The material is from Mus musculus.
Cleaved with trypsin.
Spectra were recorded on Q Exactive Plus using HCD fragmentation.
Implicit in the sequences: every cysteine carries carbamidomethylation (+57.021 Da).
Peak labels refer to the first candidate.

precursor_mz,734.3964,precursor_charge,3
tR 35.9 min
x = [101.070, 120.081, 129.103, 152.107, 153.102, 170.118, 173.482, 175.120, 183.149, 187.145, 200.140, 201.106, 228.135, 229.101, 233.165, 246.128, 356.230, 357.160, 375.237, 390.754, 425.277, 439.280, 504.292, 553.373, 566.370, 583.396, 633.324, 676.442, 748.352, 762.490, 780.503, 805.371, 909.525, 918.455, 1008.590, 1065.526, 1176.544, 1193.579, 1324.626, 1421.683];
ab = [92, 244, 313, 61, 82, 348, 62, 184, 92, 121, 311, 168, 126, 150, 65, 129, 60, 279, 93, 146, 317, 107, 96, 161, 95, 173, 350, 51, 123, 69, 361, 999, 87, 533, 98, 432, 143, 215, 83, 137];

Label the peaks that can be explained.
175.120 (y1), 375.237 (y3), 633.324 (y5), 748.352 (y6), 805.371 (y7), 918.455 (y8), 1065.526 (y9), 1193.579 (y10), 1324.626 (y11), 1421.683 (y12), 228.135 (b2), 356.230 (b3), 566.370 (b5), 780.503 (b6), 390.754 (b6++), 439.280 (b7++), 1008.590 (b8), 762.490 (b6-H2O), 200.140 (a2), 201.106 (int. PM-CO), 229.101 (int. PM), 357.160 (int. PMQ), 425.277 (int. PIK(hib)), 553.373 (int. KPIK(hib)), 101.070 (imm Q), 120.081 (imm F)

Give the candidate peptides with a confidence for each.
NLKPIK(hib)PMQFLGDEETVR, 90%

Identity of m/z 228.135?
The ion observed at m/z 228.135 is b2. It represents the first 2 residues (NL), charge 1+.